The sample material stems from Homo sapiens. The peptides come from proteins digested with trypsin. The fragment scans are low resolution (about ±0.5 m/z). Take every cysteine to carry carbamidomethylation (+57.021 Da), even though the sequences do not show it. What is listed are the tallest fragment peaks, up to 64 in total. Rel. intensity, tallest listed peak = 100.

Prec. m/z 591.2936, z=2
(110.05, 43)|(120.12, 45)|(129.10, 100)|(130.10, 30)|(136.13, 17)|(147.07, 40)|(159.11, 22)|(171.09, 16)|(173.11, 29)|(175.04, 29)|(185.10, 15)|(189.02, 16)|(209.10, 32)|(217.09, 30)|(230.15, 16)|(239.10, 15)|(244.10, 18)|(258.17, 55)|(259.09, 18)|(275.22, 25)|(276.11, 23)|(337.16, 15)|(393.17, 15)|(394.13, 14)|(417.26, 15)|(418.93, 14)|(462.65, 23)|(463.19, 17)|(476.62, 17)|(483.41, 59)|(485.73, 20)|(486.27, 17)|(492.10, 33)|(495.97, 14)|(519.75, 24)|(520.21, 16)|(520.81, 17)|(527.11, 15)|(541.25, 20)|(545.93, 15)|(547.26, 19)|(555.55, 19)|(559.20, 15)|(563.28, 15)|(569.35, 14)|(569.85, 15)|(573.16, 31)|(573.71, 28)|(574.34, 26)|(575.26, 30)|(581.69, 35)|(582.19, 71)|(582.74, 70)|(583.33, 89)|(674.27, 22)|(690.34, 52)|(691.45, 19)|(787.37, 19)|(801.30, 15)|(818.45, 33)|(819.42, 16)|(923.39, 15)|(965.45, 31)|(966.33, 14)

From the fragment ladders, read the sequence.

Precursor at m/z 591.2936 and 2+, hence neutral mass 1180.573 Da.

We read the y series from the C-terminus, starting from water plus a proton (19.018):
y1 147.07: +128.05 = K/Q
y2 275.22: +128.15 = K/Q
y4 417.26: +142.04 = a mass that would fit A + A
y6 575.26: +158.00 = a gap, perhaps A + S, or G + T
y7 690.34: +115.08 = D
y8 818.45: +128.11 = K/Q
y9 965.45: +147.00 = F
Subtracting the last y ion from MH+: 216.13 = a gap, perhaps D + T, or E + S

Series: b; read from: N-terminus; start: a proton (1.007):
b2 217.09: +216.08 = a gap, perhaps D + T, or E + S
b4 492.10: +275.01 = a gap, perhaps C(+57.02) + D, or F + K/Q, or K/Q + M(+15.99)

That gives (216.08 Da)F(K/Q)D(158.00 Da)(142.04 Da)(K/Q)(K/Q); these steps do not settle the rest.

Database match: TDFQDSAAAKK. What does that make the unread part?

TD accounts for the 216.08 gap (calc. 216.075).
SA accounts for the 158.00 gap (calc. 158.069).
AA accounts for the 142.04 gap (calc. 142.074).
Whole peptide: calculated 1180.572 Da, measured 1180.573.

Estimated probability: 99%
Assigned peaks:
imm F	120.12
y1-H2O+	129.10
y1+	147.07
a2+	189.02
b2+	217.09
y2-NH3+	258.17
y2+	275.22
y4+	417.26
y9++	483.41
b4+	492.10
y6+	575.26
precursor-H2O++	582.19
y7+	690.34
y7+ iso1	691.45
y8+	818.45
y8+ iso1	819.42
y9+	965.45
y9+ iso1	966.33